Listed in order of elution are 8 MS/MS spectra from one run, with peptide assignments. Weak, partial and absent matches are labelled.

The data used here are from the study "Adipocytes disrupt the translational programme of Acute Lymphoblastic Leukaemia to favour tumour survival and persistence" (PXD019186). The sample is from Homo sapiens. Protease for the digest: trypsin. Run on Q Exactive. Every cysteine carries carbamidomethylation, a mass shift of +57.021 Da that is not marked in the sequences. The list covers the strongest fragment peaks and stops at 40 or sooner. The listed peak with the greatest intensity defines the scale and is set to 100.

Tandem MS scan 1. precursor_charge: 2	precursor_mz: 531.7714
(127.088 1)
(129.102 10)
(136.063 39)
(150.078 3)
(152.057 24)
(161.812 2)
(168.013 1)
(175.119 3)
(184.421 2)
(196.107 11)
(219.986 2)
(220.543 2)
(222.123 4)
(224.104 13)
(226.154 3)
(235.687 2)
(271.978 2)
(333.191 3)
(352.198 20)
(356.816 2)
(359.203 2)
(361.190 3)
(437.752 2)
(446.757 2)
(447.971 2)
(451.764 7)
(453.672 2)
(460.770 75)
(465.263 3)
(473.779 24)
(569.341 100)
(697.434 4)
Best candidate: T(ph)SPKPLPSR (confidence 55%); TS(ph)PKPLPSR (confidence 40%)
These differ only in where the modification sits.
Observed mass: 1061.528 Da
Peak assignments for the first candidate: 569.341 -> y5, 697.434 -> y6, 175.119 -> y1, 359.203 -> y3

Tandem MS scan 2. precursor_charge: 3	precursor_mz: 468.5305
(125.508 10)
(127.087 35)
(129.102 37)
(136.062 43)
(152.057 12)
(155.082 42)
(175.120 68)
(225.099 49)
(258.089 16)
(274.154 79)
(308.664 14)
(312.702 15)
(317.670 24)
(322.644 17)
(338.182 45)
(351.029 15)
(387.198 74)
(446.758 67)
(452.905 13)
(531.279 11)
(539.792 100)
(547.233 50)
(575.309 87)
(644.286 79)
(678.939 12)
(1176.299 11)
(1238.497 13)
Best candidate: SHIAS(ph)PSPCPDR (confidence 75%); SHIASPS(ph)PCPDR (confidence 25%)
These differ only in where the modification sits.
Observed mass: 1402.570 Da
Peak assignments for the first candidate: 644.286 -> y5, 387.198 -> y3, 175.120 -> y1, 547.233 -> y4, 225.099 -> b2, 338.182 -> b3, 322.644 -> y5(2+)

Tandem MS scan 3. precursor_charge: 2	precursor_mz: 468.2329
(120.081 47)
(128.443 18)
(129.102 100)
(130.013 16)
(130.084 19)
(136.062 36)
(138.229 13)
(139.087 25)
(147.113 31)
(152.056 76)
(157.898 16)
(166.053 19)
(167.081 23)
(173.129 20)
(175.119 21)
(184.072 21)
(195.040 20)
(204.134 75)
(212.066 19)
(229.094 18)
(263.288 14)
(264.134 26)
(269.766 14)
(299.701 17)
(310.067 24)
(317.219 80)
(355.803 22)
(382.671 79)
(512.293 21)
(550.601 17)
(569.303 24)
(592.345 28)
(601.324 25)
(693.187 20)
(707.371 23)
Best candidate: NNDFQLGK (confidence 99%)
PTMs: none
Calculated monoisotopic mass: 934.4508 Da
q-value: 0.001
Observed mass: 934.451 Da
Residues whose order the peaks leave open: F4-Q5
Peak assignments: 129.102 -> y1-18, 317.219 -> y3, 204.134 -> y2, 120.081 -> imm. F, 147.113 -> y1, 592.345 -> y5, 707.371 -> y6, 212.066 -> b2-17, 130.084 -> y1-17, 229.094 -> b2

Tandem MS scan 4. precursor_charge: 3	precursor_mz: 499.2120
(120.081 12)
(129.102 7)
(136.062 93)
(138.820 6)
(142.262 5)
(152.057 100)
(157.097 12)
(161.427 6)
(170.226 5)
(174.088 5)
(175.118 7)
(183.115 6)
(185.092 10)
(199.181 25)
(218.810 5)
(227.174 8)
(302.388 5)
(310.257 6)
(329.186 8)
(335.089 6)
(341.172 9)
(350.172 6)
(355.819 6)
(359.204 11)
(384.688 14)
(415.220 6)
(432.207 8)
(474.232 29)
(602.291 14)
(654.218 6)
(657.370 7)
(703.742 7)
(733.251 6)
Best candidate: SPFNSPS(ph)PQDSPR (confidence 80%); SPFNS(ph)PSPQDSPR (confidence 20%)
These differ only in where the modification sits.
Observed mass: 1494.614 Da
Peak assignments for the first candidate: 474.232 -> y4, 602.291 -> y5, 384.688 -> y7-98(2+), 157.097 -> a2, 120.081 -> imm. F, 359.204 -> y3, 185.092 -> b2, 341.172 -> y6-18(2+), 175.118 -> y1, 350.172 -> y6(2+)

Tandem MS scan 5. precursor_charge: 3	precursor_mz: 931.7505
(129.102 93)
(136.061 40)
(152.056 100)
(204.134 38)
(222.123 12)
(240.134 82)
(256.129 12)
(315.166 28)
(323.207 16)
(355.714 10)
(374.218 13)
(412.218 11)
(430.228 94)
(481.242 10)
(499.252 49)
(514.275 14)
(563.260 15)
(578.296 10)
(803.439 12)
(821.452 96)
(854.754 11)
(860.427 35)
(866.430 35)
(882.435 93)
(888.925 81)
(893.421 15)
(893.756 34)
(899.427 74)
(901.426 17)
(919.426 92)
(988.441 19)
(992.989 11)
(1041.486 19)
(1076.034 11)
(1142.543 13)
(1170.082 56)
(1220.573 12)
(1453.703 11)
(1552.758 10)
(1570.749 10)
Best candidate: EKGPTTGEGALDLSDVHS(ph)PPKS(ph)PEGK (confidence 90%)
PTMs: phosphorylation on S18 and phosphorylation on S22
Calculated monoisotopic mass: 2792.2307 Da
Observed mass: 2792.230 Da
Residues whose order the peaks leave open: E1-G3, T5-V16, H17-S18, P19-S22, P23-E24, G25-K26
Peak assignments: 821.452 -> y8-98, 430.228 -> y4, 129.102 -> y1-18, 919.426 -> y8, 240.134 -> b2-18, 888.925 -> b18-98(2+), 499.252 -> y5-98, 204.134 -> y2, 315.166 -> b3, 1041.486 -> y20-98(2+), 988.441 -> y9-98, 901.426 -> y8-18, 323.207 -> internal PPK, 563.260 -> y10-98(2+), 256.129 -> internal GPT, 412.218 -> b4, 1552.758 -> b16-18, 1570.749 -> b16

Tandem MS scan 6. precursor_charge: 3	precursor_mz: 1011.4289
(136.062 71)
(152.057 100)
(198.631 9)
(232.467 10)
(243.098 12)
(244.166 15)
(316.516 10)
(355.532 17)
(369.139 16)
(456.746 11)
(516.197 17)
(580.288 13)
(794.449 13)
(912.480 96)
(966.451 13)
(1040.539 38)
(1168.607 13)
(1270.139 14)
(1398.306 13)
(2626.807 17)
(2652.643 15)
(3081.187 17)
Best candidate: (ac)-AESGESGGPPGSQDS(ph)AAGAEGAGAPAAAASAEPK (confidence 25%); (ac)-AESGESGGPPGS(ph)QDSAAGAEGAGAPAAAASAEPK (confidence 25%); (ac)-AESGES(ph)GGPPGSQDSAAGAEGAGAPAAAASAEPK (confidence 5%)
These differ only in where the modification sits.
Observed mass: 3031.265 Da
Peak assignments for the first candidate: 912.480 -> y10, 1040.539 -> y12, 516.197 -> b5, 369.139 -> b4-18, 244.166 -> y2, 1168.607 -> y14, 243.098 -> b2, 456.746 -> y10(2+)

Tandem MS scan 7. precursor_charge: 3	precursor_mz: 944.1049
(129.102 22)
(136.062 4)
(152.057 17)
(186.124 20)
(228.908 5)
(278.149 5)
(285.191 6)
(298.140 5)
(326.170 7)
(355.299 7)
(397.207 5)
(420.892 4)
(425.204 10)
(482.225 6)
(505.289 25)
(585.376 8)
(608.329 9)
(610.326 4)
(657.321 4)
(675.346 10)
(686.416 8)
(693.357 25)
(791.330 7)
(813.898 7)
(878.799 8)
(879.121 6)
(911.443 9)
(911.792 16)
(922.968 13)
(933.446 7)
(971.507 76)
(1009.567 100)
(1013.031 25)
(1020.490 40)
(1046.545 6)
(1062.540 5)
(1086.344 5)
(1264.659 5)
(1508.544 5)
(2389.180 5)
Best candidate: (pyro)-QDVVGKT(ph)PPSTTVGSHS(ph)PPETPVLTR (confidence 90%)
PTMs: cyclisation to pyroglutamate on the N-terminus, phosphorylation on T7 and phosphorylation on S17
Calculated monoisotopic mass: 2829.2987 Da
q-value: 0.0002
Observed mass: 2829.293 Da
Residues whose order the peaks leave open: Q1-V4, P8-S15, H16-S17, P18-E20, P22-R26
Peak assignments: 1009.567 -> y9, 971.507 -> y19-98(2+), 1020.490 -> y19(2+), 505.289 -> y9(2+), 693.357 -> b7-98, 186.124 -> y3-18(2+), 922.968 -> y18-98(2+), 425.204 -> b4, 911.443 -> precursor-98(3+), 608.329 -> y11-98(2+), 686.416 -> y6, 585.376 -> y5, 791.330 -> b7, 285.191 -> internal VGK, 482.225 -> b5, 397.207 -> a4, 298.140 -> a3, 657.321 -> y11(2+), 610.326 -> b6

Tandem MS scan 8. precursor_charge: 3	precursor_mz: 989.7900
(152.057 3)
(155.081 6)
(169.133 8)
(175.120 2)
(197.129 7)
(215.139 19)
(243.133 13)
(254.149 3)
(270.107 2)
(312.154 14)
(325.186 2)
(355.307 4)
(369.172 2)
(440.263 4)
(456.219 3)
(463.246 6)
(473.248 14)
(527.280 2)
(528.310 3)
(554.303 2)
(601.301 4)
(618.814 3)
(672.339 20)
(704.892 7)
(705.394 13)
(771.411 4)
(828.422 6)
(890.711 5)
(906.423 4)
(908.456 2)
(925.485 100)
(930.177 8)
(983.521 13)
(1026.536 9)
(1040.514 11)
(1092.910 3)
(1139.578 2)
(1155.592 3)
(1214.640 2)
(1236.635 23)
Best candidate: ELLTSDS(ph)PPHNDIMTPVDPGVAQPNSR (confidence 40%); ELLTSDSPPHNDIMT(ph)PVDPGVAQPNSR (confidence 30%); ELLTS(ph)DSPPHNDIMTPVDPGVAQPNSR (confidence 10%); ELLT(ph)SDSPPHNDIMTPVDPGVAQPNSR (confidence 5%)
These differ only in where the modification sits.
Observed mass: 2966.348 Da
Peak assignments for the first candidate: 925.485 -> y9, 1236.635 -> y12, 672.339 -> y6, 215.139 -> a2, 312.154 -> internal PVD, 473.248 -> y4, 243.133 -> b2, 1040.514 -> y10, 169.133 -> internal PV-28, 197.129 -> internal PV, 155.081 -> internal PG, 828.422 -> y8, 463.246 -> y9(2+), 771.411 -> y7, 601.301 -> y5, 618.814 -> y12(2+), 254.149 -> internal PGV, 456.219 -> y4-17, 270.107 -> internal DPG, 325.186 -> internal PGVA, 1139.578 -> y11, 175.120 -> y1, 908.456 -> y9-17